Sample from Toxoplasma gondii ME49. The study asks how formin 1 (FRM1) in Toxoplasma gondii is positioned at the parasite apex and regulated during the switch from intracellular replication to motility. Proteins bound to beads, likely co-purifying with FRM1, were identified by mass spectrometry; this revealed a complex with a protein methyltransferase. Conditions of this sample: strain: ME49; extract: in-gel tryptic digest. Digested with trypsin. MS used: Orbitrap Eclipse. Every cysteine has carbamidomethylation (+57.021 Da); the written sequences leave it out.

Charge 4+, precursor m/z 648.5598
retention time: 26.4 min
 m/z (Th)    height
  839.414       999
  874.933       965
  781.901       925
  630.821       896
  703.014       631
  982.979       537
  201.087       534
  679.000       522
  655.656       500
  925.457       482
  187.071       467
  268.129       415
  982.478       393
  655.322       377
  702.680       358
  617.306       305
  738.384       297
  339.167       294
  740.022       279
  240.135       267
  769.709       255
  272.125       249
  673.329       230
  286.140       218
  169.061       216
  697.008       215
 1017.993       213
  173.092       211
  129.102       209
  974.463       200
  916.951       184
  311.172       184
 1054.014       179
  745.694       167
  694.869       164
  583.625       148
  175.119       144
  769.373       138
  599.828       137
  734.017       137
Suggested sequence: EGVAEAANTADSSKPNVSASESASRR [90%]
Modifications: none | Chemical formula: C102H171N35O44 | Mass error: -4.6 ppm | Intensity explained: 87% | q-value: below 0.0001 | Taxon: Toxoplasma gondii
Peak annotations: 839.414 [y(16)++], 874.933 [y(17)++], 781.901 [y(15)++], 630.821 [y(12)++], 703.014 [y(21)+++ 13C], 982.979 [y(19)++ 13C], 201.087 [int AE], 679.000 [y(20)+++], 655.656 [y(19)+++ 13C], 925.457 [y(18)++], 187.071 [b(2)], 268.129 [b(3)-H2O], 982.478 [y(19)++], 655.322 [y(19)+++], 702.680 [y(21)+++], 617.306 [y(18)+++], 738.384 [y(14)++], 339.167 [b(4)-H2O], 769.709 [y(23)+++ 13C], 272.125 [int AEA], 286.140 [b(3)], 169.061 [b(2)-H2O], 1017.993 [y(20)++], 173.092 [int TA], 916.951 [y(18)-NH3++], 311.172 [int PNV], 745.694 [y(22)+++], 694.869 [y(13)++], 583.625 [y(17)+++], 175.119 [y(1)], 769.373 [y(23)+++]